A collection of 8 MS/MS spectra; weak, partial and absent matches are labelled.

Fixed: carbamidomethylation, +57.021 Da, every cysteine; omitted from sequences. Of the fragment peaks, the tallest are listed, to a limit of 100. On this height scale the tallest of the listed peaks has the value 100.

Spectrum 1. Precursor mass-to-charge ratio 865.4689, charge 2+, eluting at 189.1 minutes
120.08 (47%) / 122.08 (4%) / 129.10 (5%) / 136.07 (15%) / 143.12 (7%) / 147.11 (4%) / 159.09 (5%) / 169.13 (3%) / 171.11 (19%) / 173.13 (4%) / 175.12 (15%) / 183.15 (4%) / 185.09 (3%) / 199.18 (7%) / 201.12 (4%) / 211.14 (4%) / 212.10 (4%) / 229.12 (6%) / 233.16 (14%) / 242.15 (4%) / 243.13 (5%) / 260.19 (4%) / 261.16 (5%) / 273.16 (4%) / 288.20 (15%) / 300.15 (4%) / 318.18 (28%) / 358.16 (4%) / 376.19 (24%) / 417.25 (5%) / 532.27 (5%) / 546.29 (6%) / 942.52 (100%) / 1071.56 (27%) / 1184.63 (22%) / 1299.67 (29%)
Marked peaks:
y1 +R 175.12
y3 +E(me)V 417.25
y4 +D 532.27
y8 942.52
y9 +E 1071.56
y10 +L 1184.63
y11 +D 1299.67
b2 +AV 171.11
b3 +F 318.18
b5 +LD 546.29
a2 143.12
internal-TV-CO 173.13
internal-TV 201.12
internal-LD 229.12
internal-FL-CO 233.16
internal-LE 243.13
internal-FL 261.16
internal-DLE 358.16
internal-FLD 376.19
Imm-F 120.08
Candidate: AVFLDLEPTVIDE(me)VR
Certainty: 0.80
Close rivals: AVFLDLEPTVID(me)EVR, 0.05; anything else, 0.15

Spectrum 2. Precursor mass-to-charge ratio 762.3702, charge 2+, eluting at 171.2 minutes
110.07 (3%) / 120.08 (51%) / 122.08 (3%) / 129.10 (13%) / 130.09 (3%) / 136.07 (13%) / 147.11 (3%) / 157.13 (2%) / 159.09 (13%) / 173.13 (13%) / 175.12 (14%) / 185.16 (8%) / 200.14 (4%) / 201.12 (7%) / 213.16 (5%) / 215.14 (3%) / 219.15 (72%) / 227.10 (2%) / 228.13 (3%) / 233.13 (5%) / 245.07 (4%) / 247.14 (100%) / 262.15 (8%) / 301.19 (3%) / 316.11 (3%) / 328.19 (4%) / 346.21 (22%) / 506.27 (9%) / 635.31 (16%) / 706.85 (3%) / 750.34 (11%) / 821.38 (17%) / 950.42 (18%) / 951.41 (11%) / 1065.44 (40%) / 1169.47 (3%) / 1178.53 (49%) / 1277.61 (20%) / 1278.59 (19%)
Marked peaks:
y1 +R 175.12
y2 +S 262.15
y4 +ML 506.27
y5 +E 635.31
y6 +D 750.34
y7 +A 821.38
y8 +E 950.42
y9 +D 1065.44
y10 +I 1178.53
y11 +V 1277.61
internal-DEA 316.11
internal-VID 328.19
Candidate: MLVIDEADEMLSR at M+2
Certainty: 0.99
Elemental formula: C63H108N16O23S2; Monoisotopic mass: 1520.7215 Da

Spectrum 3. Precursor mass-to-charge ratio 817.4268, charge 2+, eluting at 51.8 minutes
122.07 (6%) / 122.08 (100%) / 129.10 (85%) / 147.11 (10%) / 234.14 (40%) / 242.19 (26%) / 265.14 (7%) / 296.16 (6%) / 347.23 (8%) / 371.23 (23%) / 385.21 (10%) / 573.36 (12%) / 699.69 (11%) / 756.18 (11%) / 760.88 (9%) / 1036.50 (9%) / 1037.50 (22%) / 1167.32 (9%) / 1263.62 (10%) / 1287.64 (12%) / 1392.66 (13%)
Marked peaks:
y1 +K 147.11
y2 +S 234.14
y3 +I 347.23
y5 +P(ox)I 573.36
y9 1036.50
y11 +VQ 1263.62
y12 +E 1392.66
y13 2+ +K 760.88
b2 +LK 242.19
b3 +E 371.23
b11 1287.64
y1-H2O 129.10
Candidate: LKEVQDTCSP(ox)IISK
Certainty: 0.75
Close rivals: anything else, 0.25

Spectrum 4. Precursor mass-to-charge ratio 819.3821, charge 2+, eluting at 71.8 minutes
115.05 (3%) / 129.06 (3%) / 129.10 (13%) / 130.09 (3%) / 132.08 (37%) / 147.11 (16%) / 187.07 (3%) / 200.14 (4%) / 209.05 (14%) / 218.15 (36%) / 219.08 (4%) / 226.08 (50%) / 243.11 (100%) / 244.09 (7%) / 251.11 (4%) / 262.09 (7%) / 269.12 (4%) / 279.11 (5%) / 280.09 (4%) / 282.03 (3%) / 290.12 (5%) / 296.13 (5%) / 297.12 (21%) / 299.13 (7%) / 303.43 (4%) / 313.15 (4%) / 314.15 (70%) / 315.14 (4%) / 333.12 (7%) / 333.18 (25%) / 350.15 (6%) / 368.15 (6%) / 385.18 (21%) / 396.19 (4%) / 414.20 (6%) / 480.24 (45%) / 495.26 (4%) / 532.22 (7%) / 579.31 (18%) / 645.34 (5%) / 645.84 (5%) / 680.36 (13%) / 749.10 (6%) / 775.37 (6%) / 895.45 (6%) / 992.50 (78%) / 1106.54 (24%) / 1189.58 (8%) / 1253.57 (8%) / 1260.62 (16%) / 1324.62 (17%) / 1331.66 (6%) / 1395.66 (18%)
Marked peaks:
y1 +K 147.11
y2 +A 218.15
y3 +D 333.18
y4 +F 480.24
y5 +V 579.31
y6 +T 680.36
y8 +TN 895.45
y9 +P 992.50
y10 +N 1106.54
y11 +M(ox) 1253.57
y12 +A 1324.62
y13 +A 1395.66
b2 +NQ 243.11
b3 +A 314.15
b4 +A 385.18
b5 +M(ox) 532.22
y1-H2O 129.10
y1-NH3 130.09
y2-H2O 200.14
y11-CH4SO 1189.58
y12-CH4SO 1260.62
y13-CH4SO 1331.66
b2-NH3 226.08
b3-H2O 296.13
b3-NH3 297.12
b4-NH3 368.15
internal-DA 187.07
internal-AM(ox) 219.08
internal-M(ox)N 262.09
internal-AAM(ox) 290.12
internal-NPT 313.15
internal-AM(ox)N 333.12
internal-PTNT 414.20
Candidate: NQAAM(ox)NPTNTVFDAK
Certainty: 0.75
Close rivals: anything else, 0.25

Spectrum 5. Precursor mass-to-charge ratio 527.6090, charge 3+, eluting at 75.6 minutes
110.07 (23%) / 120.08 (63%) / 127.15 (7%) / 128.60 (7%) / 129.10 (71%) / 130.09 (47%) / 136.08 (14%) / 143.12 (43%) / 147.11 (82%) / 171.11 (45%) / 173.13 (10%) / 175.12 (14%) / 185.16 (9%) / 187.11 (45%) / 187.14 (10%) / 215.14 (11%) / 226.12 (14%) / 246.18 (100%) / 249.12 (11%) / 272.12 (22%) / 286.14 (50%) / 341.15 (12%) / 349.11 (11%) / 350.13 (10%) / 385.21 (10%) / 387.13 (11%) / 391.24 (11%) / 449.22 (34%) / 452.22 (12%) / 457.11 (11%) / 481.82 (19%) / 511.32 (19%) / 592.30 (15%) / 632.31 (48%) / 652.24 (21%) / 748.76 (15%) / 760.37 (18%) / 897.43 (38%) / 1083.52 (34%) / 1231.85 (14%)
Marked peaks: -
Candidate: no peptide assigned

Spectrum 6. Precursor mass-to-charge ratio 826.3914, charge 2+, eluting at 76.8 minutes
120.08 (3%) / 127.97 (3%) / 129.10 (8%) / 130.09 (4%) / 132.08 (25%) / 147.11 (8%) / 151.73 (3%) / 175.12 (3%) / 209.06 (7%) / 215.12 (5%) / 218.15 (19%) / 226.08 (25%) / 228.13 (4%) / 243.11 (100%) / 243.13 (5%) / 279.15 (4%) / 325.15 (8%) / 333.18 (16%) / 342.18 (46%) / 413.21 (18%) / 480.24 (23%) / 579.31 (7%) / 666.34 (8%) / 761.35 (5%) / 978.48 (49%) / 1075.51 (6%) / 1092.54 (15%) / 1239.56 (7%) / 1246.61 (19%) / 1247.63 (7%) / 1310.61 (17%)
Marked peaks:
y1 +K 147.11
y2 +A 218.15
y3 +D 333.18
y4 +F 480.24
y5 +V 579.31
y6 +S 666.34
y9 +PTN 978.48
y10 +N 1092.54
y11 +M(ox) 1239.56
y12 +A 1310.61
b2 +NQ 243.11
b3 +V 342.18
b4 +A 413.21
y1-H2O 129.10
y1-NH3 130.09
y10-NH3 1075.51
y12-CH4SO 1246.61
b2-NH3 226.08
b3-NH3 325.15
a2 215.12
internal-QV 228.13
Imm-F 120.08
Candidate: NQVAM(ox)NPTNSVFDAK
Certainty: 0.75
Close rivals: anything else, 0.25

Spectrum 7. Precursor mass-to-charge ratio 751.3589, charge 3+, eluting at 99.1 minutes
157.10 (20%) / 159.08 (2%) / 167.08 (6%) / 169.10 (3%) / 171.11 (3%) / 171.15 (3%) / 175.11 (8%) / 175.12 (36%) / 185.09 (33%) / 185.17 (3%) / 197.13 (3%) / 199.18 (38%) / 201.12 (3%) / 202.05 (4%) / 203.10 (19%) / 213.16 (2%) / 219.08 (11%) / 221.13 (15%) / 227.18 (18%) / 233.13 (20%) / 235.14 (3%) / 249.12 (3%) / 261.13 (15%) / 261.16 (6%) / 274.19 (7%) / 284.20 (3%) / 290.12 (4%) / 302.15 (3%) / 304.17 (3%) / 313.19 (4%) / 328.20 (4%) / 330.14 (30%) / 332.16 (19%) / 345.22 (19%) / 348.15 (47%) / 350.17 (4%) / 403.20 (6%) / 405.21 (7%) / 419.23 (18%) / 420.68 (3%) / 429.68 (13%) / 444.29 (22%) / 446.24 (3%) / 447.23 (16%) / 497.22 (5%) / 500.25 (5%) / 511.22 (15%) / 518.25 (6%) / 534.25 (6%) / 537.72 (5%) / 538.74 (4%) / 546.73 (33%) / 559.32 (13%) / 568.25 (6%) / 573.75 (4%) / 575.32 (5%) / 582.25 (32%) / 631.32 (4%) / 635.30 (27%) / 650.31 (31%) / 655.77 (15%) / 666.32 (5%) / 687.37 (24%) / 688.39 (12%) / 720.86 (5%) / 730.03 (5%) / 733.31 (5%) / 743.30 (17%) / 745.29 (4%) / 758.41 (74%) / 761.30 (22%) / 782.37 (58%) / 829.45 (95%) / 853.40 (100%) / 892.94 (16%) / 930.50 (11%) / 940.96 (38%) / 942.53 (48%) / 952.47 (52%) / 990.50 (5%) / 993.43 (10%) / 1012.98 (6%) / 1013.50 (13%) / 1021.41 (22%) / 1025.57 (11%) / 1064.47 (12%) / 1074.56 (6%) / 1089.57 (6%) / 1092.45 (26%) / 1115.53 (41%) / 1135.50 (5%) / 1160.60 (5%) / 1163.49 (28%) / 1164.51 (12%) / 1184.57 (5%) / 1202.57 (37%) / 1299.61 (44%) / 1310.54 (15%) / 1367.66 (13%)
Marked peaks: -
Candidate: unassigned

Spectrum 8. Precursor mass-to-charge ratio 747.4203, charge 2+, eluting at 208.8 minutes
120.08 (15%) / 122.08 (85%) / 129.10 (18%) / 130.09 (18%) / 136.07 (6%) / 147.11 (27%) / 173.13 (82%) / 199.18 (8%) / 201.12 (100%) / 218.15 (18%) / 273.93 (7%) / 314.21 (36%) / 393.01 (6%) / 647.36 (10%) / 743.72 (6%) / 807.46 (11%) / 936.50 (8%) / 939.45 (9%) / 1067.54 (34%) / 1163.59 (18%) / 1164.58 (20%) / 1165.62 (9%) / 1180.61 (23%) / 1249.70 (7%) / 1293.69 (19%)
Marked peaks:
y1 +K 147.11
y2 +A 218.15
y8 936.50
y9 +M 1067.54
y10 +I 1180.61
y11 +L 1293.69
y11 2+ 647.36
b2 +TV 201.12
b3 +L 314.21
b10 1163.59
y1-H2O 129.10
y1-NH3 130.09
a2 173.13
b10 isotope 1164.58
Candidate: TVLIMELINNIAK plus a sodium ion in place of a proton (+21.982 Da), site not determined
Certainty: 0.90

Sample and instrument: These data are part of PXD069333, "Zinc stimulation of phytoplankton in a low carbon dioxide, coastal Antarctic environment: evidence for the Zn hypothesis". Protease used: trypsin. The mass spectrometer was Orbitrap Fusion.